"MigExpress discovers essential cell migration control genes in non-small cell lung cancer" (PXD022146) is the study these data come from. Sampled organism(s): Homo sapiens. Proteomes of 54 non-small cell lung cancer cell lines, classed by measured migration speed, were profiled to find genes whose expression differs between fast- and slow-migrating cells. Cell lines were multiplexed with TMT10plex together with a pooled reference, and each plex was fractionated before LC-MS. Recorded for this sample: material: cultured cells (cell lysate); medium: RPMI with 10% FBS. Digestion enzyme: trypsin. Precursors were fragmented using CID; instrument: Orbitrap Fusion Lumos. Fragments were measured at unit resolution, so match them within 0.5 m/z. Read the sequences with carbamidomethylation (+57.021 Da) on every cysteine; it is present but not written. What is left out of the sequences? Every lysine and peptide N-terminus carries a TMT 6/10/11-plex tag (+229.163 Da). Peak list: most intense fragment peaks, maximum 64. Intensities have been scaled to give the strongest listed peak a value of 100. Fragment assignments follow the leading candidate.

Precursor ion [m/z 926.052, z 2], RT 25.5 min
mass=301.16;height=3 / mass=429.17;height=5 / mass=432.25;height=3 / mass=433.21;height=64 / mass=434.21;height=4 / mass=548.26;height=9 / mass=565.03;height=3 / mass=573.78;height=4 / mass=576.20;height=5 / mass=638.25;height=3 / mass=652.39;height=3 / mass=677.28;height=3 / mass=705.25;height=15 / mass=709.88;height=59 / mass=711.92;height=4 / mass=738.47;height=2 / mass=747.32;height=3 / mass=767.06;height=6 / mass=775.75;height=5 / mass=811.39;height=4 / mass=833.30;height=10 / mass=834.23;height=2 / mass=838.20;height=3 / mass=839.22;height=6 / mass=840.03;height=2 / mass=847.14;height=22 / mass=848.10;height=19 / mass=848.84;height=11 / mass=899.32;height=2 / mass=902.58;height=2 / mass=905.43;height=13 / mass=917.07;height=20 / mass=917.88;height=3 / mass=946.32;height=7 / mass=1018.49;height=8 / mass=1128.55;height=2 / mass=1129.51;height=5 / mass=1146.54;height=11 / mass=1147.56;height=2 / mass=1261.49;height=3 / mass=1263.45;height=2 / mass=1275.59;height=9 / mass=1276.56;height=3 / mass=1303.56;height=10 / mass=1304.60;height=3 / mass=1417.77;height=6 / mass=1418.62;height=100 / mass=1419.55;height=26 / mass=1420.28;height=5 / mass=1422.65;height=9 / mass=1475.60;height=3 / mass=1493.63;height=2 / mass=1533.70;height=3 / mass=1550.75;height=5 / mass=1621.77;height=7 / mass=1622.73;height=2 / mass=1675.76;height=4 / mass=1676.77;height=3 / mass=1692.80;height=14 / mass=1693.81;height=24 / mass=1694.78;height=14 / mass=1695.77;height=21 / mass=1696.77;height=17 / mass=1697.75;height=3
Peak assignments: 433.21 [y2 +GK] | 905.43 [y4 +KD] | 1018.49 [y5 +L] | 1146.54 [y6 +Q] | 573.78 [y6 2+] | 1275.59 [y7 +E] | 638.25 [y7 2+] | 1422.65 [y8 +F] | 711.92 [y8 2+] | 1550.75 [y9 +Q] | 775.75 [y9 2+] | 301.16 [b1 +A] | 429.17 [b2 +Q] | 576.20 [b3 +F] | 705.25 [b4 +E] | 833.30 [b5 +Q] | 946.32 [b6 +L] | 1303.56 [b7 +K] | 1418.62 [b8 +D] | 709.88 [b8 2+] | 1475.60 [b9 +G] | 1128.55 [y6-H2O] | 1129.51 [y6-NH3] | 1533.70 [y9-NH3] | 677.28 [a4] | 548.26 [y3 or a3] | 917.07 [parent-H2O 2+] | 434.21 [y2 M+1] | 834.23 [b5 M+1] | 1147.56 [y6 M+1] | 1276.56 [y7 M+1] | 1304.60 [b7 M+1] | 1419.55 [b8 M+1]
Peptide candidates: {"AQFEQLKDGK": 0.99}
PTMs: only the fixed ones; Formula: C75[13C]12H142N17[15N]3O23; Monoisotopic mass: 1850.0870 Da; Matched intensity: 66%; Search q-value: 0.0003; Source protein: Plectin (PLEC, Q15149); Residues: 3463-3472; Observed mass: 1850.089 Da; Order taken from the database: none